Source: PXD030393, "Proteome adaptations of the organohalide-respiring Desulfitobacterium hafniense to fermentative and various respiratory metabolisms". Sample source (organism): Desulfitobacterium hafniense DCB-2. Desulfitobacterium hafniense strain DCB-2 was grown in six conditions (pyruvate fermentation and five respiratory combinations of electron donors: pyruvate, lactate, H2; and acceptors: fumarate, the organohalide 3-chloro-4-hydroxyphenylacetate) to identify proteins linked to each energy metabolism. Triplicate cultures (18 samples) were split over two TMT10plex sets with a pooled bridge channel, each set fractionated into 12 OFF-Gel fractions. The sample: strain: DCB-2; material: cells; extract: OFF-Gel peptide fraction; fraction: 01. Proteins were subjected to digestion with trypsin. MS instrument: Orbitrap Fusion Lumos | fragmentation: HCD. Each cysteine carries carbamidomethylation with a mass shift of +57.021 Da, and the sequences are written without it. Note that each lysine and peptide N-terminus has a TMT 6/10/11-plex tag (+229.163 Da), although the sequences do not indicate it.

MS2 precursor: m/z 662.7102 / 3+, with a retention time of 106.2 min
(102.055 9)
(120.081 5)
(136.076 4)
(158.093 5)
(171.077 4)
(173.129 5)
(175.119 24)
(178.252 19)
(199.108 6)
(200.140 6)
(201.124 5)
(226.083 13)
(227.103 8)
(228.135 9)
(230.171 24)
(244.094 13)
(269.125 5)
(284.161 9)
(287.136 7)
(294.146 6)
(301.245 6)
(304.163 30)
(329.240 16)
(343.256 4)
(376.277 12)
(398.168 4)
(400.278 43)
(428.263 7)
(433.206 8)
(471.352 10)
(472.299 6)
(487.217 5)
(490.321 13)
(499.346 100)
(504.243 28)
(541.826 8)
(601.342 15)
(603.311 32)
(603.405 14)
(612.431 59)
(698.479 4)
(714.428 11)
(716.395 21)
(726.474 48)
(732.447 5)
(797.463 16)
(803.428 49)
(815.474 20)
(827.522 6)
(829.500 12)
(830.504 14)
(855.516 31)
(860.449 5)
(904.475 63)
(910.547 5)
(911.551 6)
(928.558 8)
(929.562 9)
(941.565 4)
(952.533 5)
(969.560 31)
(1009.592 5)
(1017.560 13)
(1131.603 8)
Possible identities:
1. VAVLNENLTSLVAEER [99%]
Elemental formula: C83[13C]4H149N22[15N]O29 | Theoretical neutral mass: 1985.0996 Da | Precursor error: +4.6 ppm | Bonds covered: 15 of 15 | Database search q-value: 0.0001 | Source protein: Histidine kinase (Dhaf_0099, B8FY63) | Protein's organism: Desulfitobacterium hafniense | Residues the ladder does not order: none
Identified fragments: 175.119 (y1), 304.163 (y2), 433.206 (y3), 504.243 (y4), 603.311 (y5), 716.395 (y6), 803.428 (y7), 904.475 (y8), 1017.560 (y9), 1131.603 (y10), 329.240 (b1), 400.278 (b2), 499.346 (b3), 612.431 (b4), 726.474 (b5), 855.516 (b6), 969.560 (b7), 158.093 (y1-NH3), 287.136 (y2-NH3), 487.217 (y4-NH3), 952.533 (b7-NH3), 301.245 (a1), 471.352 (a3), 698.479 (a5), 827.522 (a6), 941.565 (a7), 173.129 (internal SL-CO), 200.140 (internal LN-CO), 201.124 (internal SL), 226.083 (internal NE-H2O), 228.135 (internal LN), 244.094 (internal NE), 102.055 (Imm-E), 230.171 (cleaved tag)